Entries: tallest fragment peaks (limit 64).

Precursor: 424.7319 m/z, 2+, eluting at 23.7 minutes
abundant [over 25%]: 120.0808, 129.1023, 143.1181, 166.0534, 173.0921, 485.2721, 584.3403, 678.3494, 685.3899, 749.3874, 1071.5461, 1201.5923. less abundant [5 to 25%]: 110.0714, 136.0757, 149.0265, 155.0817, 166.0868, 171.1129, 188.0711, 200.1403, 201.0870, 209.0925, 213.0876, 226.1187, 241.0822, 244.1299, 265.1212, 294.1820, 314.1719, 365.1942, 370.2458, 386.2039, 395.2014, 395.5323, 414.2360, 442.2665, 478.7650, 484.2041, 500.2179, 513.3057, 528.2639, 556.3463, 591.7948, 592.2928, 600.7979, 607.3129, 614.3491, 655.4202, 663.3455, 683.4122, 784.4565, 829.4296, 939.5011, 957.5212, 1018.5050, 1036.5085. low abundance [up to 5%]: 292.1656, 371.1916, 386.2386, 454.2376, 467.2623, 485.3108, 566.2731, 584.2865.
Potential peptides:
- VAAKDVVM[Oxidation]: firm
Theoretical neutral mass: 847.4473 Da | Error: +2.2 ppm | Intensity explained: 45% | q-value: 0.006 | Measured neutral mass: 847.449 Da | Order not fixed by the main ion series: none
Fragment assignments: 166.05 [y1 +M[Oxidation]] | 265.12 [y2 +V] | 607.31 [y5 +KDV] | 678.35 [y6 +A] | 749.39 [y7 +A] | 171.11 [b2 +VA] | 370.25 [b4 +AK] | 485.27 [b5 +D] | 584.34 [b6 +V] | 683.41 [b7 +V] | 614.35 [y6-CH4SO] | 685.39 [y7-CH4SO] | 467.26 [b5-H2O] | 143.12 [a2] | 556.35 [a6] | 314.17 [internal DVV] | 386.20 [internal AAKD] | 414.24 [internal AKDV] | 442.27 [internal KDVV]

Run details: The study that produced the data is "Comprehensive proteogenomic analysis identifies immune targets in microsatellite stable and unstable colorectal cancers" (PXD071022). The sample is from Homo sapiens. A protease was not used on the sample before the peptides were measured. The peptides were measured on Orbitrap Ascend.